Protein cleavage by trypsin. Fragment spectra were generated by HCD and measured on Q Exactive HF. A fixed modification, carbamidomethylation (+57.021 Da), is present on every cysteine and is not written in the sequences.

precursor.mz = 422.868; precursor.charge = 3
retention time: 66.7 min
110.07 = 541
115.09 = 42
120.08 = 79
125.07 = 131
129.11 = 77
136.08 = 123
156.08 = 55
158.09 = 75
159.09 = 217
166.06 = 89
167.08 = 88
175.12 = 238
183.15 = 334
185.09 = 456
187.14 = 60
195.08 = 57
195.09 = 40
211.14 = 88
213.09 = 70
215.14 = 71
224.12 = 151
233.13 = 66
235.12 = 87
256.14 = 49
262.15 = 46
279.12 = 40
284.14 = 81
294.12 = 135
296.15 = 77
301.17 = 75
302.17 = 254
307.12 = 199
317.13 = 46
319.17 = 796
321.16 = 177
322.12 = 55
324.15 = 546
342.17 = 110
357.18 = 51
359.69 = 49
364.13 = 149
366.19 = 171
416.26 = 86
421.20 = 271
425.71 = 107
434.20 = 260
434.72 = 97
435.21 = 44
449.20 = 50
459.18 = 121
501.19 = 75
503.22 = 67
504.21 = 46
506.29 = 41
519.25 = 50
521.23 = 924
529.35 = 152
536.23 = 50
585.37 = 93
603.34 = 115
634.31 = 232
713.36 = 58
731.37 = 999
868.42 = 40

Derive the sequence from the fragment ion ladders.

The neutral mass is 1265.582 Da for the 3+ precursor at m/z 422.868.

y series, read from the C-terminus, beginning at water plus a proton (19.018):
y1 175.12: +156.10 = R
y2 262.15: +87.03 = S
y3 319.17: +57.02 = G
y4 434.20: +115.03 = D
y5 521.23: +87.03 = S
y6 634.31: +113.08 = L/I
y7 731.37: +97.06 = P
y8 868.42: +137.05 = H
From the last y ion to the whole peptide (MH+): 398.17 = an open gap

b ladder (N-terminus first), start = proton (1.007):
b2 213.09: +212.08 = a gap consistent with D + P
b4 536.23: +323.14 = a gap consistent with H + W

Across the two ladders, b 213.09 to the complement of y 868.42: 186.09 = W

Combined: <gap 212.08>WHPLSDGSR. These steps give only the mass of each gap. Any L could be I.

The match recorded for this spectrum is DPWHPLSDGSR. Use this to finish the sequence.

- DP: calculated 212.080, observed 212.08
Calculated mass 1265.579 Da; observed 1265.582 Da.

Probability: 0.99
Peaks accounted for: [(175.12, "y1"), (262.15, "y2"), (319.17, "y3"), (434.20, "y4"), (521.23, "y5"), (634.31, "y6"), (731.37, "y7"), (366.19, "y7^2+"), (868.42, "y8"), (434.72, "y8^2+"), (213.09, "b2"), (536.23, "b4"), (158.09, "y1-NH3"), (504.21, "y5-NH3"), (713.36, "y7-H2O"), (357.18, "y7-H2O^2+"), (425.71, "y8-H2O^2+"), (519.25, "y9-NH3^2+"), (195.08, "b2-H2O"), (185.09, "a2"), (183.15, "PL-CO internal"), (211.14, "PL internal"), (235.12, "HP internal"), (256.14, "PW-CO internal"), (284.14, "PW internal"), (296.15, "WH-CO internal"), (324.15, "WH internal"), (421.20, "PWH internal"), (110.07, "imm(H)"), (159.09, "imm(W)")]